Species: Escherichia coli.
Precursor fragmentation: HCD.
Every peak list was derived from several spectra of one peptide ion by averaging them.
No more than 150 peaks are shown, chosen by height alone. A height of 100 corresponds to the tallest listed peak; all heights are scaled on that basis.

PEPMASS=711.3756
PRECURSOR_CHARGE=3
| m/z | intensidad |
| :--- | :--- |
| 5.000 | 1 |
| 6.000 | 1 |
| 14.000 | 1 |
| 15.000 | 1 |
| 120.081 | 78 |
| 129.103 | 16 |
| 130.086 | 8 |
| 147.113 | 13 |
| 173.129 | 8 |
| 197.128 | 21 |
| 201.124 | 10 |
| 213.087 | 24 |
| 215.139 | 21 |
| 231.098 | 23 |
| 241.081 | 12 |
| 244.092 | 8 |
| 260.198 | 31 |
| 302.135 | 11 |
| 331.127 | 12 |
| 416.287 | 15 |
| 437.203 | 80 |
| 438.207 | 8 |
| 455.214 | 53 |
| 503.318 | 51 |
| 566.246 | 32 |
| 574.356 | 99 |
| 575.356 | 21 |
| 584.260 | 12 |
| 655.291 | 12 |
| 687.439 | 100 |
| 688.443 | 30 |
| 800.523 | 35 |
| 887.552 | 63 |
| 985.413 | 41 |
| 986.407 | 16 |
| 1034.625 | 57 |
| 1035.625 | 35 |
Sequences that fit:
* E[Glu->pyro-Glu]ELTEASNELFSLIASGVIK (confidence 99%)
Chemical formula: C95H154N22O33 | Matched intensity: 100% | Bonds covered: 14 of 19 | From protein: Quinone oxidoreductase 1 (qorA, P28304) | Position in protein: 274-293 | Species: Escherichia coli | Residues whose order the peaks leave open: E1-E2, L3-T4, S7-E9, G17-V18
Assignments:
120.08 → Imm-F
129.10 → y1-H2O
130.09 → y1-NH3
147.11 → y1
173.13 → internal SL-CO
197.13 → internal LT-H2O
201.12 → internal SL
213.09 → a2
215.14 → internal LT
231.10 → internal TE
241.08 → b2
244.09 → internal NE
260.20 → y2
302.14 → internal TEA
331.13 → internal SNE
416.29 → y4
437.20 → b4-H2O
438.21 → b4-H2O iso1
455.21 → b4
503.32 → y5
566.25 → b5-H2O
574.36 → y6
575.36 → y6 iso1
584.26 → b5
655.29 → b6
687.44 → y7
688.44 → y7 iso1
800.52 → y8
887.55 → y9
985.41 → b9
986.41 → b9 iso1
1034.63 → y10
1035.63 → y10 iso1